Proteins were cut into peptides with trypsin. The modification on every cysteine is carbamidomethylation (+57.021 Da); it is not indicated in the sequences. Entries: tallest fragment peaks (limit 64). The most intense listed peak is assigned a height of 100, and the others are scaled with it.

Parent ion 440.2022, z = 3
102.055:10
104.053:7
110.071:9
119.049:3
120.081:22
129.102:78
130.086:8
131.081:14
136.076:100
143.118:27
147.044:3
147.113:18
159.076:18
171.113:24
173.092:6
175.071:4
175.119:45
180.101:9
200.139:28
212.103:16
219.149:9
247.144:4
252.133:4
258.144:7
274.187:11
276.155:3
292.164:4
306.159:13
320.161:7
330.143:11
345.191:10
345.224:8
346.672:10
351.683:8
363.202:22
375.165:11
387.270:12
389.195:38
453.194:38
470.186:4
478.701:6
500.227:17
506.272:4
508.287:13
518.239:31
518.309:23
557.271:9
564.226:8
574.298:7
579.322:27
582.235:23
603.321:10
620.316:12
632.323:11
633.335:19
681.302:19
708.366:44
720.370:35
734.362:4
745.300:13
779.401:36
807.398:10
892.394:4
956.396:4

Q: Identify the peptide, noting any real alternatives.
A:
1) AKYPNYEM(+15.99)MR - fairly high
2) AKYPNYEMM(+15.99)R - very low

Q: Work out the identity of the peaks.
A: 175.119 = y1; 306.159 = y2; 453.194 = y3; 582.235 = y4; 745.300 = y5; 956.396 = y7; 478.701 = y7++; 200.139 = b2; 363.202 = b3; 574.298 = b5; 389.195 = y3-CH4SO; 518.239 = y4-CH4SO; 564.226 = y4-H2O; 681.302 = y5-CH4SO; 892.394 = y7-CH4SO; 470.186 = y7-NH3++; 345.191 = b3-H2O; 557.271 = b5-NH3; 375.165 = int YPN; 102.055 = Imm-E; 104.053 = Imm-M; 136.076 = Imm-Y

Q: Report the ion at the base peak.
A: m/z 136.076 is Imm-Y: the immonium ion of tyrosine.

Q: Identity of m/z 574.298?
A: The peak at m/z 574.298 is the ion b5, which here means the first 5 residues (AKYPN), charge 1+.

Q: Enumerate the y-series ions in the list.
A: y1, y2, y3, y4, y5 and y7.